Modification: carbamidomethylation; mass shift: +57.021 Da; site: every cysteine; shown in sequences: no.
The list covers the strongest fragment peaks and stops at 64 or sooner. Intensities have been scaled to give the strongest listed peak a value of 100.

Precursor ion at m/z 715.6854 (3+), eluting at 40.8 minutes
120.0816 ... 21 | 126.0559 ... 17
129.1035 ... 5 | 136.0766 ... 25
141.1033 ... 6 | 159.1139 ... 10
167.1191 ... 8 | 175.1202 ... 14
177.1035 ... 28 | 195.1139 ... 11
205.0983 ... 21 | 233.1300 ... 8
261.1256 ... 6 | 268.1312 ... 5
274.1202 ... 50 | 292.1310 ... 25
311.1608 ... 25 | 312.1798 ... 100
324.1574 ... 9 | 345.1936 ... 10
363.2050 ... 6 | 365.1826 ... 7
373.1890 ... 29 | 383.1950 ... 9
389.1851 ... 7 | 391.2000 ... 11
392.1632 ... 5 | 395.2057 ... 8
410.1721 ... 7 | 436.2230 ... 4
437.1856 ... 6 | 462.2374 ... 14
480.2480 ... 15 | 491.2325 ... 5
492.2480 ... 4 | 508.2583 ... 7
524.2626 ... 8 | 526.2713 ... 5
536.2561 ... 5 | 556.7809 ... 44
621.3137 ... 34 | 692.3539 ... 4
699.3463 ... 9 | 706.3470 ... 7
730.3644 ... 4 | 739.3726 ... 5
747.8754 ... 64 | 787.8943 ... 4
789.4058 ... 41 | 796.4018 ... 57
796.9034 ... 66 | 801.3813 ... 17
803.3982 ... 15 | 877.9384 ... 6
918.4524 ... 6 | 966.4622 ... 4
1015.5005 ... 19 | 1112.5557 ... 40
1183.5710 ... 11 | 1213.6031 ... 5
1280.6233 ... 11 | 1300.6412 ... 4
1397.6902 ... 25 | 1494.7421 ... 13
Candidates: {"GFSVYPPPSTPPEPAPPDHR": 0.99}
PTMs: none
Formula: C99H141N25O29
Calculated mass: 2144.0327 Da
Precursor error: +0.8 ppm
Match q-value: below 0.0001
From protein: Rho GTPase-activating protein 190 isoform X1 (LOC113498072, A0A7E5VZJ4)
Protein positions: 1048-1067
Residues the ladder does not order: G1-F2, P17-D18
Assigned peaks: 120.08 -> Imm-F, 136.08 -> Imm-Y, 167.12 -> internal-PP-CO, 175.12 -> y1, 177.10 -> a2, 195.11 -> internal-PP, 205.10 -> b2, 233.13 -> internal-YP-CO, 261.13 -> internal-YP, 274.12 -> b3-H2O, 292.13 -> b3, 311.16 -> y5²⁺, 312.18 -> y2, 324.16 -> internal-PPE, 363.21 -> a4, 373.19 -> b4-H2O, 383.20 -> internal-PPST, 391.20 -> b4, 395.21 -> y7²⁺, 480.25 -> internal-PPPST, 492.25 -> internal-PPEPA, 508.26 -> y9²⁺, 524.26 -> y4, 536.26 -> b5-H2O, 556.78 -> y10²⁺, 621.31 -> y5, 692.35 -> y6, 699.35 -> y13²⁺, 730.36 -> b7-H2O, 747.88 -> y14²⁺, 787.89 -> y15-NH3²⁺, 789.41 -> y7, 796.40 -> y15²⁺, 796.90 -> y15²⁺ 13C, 877.94 -> y16²⁺, 918.45 -> y8, 1015.50 -> y9, 1112.56 -> y10, 1213.60 -> y11, 1300.64 -> y12, 1397.69 -> y13, 1494.74 -> y14

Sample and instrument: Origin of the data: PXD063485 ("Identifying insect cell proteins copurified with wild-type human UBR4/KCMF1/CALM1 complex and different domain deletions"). Sample origin: Trichoplusia ni. The sample: strain: High Five cells; material: purified recombinant human UBR4/KCMF1/CALM1 complex with copurified insect proteins; extract: HisTrap affinity and size-exclusion purification. Proteins were subjected to digestion with trypsin. MS instrument: Orbitrap Exploris 480 | fragmentation: HCD.